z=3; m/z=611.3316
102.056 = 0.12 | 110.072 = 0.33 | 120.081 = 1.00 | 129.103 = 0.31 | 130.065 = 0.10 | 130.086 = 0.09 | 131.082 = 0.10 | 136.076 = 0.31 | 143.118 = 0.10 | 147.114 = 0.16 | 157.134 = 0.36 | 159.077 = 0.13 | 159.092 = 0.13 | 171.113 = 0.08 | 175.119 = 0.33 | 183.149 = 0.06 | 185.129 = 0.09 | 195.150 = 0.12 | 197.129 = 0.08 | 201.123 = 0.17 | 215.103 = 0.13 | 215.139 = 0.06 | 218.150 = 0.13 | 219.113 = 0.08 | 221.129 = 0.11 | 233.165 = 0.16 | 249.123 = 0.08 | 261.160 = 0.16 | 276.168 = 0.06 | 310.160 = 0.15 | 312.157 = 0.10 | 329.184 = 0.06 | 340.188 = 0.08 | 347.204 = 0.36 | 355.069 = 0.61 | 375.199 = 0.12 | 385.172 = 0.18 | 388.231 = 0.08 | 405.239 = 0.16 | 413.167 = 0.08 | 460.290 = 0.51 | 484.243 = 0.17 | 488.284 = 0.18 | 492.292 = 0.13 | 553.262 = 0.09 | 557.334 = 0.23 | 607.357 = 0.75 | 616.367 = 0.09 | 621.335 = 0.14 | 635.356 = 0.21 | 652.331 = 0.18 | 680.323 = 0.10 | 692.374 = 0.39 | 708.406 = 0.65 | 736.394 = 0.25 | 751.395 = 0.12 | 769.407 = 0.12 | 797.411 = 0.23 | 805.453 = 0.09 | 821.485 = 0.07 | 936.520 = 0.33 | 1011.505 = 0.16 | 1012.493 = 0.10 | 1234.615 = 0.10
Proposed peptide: VPTADVS[Formyl]VVDLTFIATR, medium, 75%
Annotated peaks: [(120.08, "Imm-F"), (175.12, "y1"), (197.13, "b2"), (276.17, "y2"), (347.20, "y3"), (385.17, "PTAD internal"), (460.29, "y4"), (484.24, "b5"), (607.36, "y5"), (680.32, "b7-H2O"), (708.41, "y6"), (769.41, "a8"), (797.41, "b8"), (821.49, "y7"), (936.52, "y8"), (1011.51, "b10")]

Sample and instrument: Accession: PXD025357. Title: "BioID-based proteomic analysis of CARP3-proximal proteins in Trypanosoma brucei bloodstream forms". Species sampled: Trypanosoma brucei. The sample: material: cells; time: bloodstream form. Digestion of the proteins employed trypsin. MS instrument: Q Exactive. The peak lists were processed by MaxQuant, which moves fragments of known charge to their 1+ m/z.